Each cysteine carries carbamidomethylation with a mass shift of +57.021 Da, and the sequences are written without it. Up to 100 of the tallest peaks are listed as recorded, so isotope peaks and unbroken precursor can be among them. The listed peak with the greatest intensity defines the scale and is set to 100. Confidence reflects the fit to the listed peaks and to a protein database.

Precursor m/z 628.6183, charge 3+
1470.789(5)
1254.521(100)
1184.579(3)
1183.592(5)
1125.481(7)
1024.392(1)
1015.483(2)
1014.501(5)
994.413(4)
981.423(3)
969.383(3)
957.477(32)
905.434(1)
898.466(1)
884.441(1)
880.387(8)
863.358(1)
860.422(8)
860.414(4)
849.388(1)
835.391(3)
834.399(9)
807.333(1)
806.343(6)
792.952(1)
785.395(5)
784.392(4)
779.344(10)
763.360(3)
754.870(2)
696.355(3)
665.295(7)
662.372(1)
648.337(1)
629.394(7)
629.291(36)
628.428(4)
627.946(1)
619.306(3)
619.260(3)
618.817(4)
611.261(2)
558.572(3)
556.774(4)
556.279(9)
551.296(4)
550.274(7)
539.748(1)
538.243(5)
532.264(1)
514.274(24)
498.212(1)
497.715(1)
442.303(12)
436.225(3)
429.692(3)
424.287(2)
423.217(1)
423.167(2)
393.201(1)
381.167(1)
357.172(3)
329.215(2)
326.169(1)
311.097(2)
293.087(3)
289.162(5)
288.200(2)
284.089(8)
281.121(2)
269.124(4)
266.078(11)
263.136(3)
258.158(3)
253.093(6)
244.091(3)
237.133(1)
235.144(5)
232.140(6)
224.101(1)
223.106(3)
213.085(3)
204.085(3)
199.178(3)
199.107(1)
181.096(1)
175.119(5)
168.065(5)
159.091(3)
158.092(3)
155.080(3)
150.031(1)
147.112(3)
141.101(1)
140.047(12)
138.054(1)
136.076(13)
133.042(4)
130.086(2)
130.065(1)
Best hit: WVHDPNGPTTNDNFGGR
Assignment confidence: 99%
Next best: -
Error: -0.8 ppm
Backbone bonds with an ion: 13 of 16
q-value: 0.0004
Species: Nematostella vectensis
Order taken from the database: V2-H3, P5-G7
Ion assignments: 779.344 [y7]; 880.387 [y8]; 665.295 [y6]; 550.274 [y5]; 232.140 [y2]; 806.343 [b7]; 175.119 [y1]; 538.243 [b4]; 289.162 [y3]; 258.158 [a2]; 436.225 [y4]; 159.091 [imm(W)]; 158.092 [y1-NH3]; 981.423 [y9]; 849.388 [y16^2]; 423.217 [b3]; 863.358 [y8-NH3]; 539.748 [y10^2]; 381.167 [y7-H2O^2]

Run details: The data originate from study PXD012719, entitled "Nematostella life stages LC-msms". The sample was prepared from Nematostella vectensis. The proteins were cleaved with trypsin. Instrument of acquisition: Q Exactive. Fragment peaks have been charge-reduced to 1+ wherever their charge could be determined.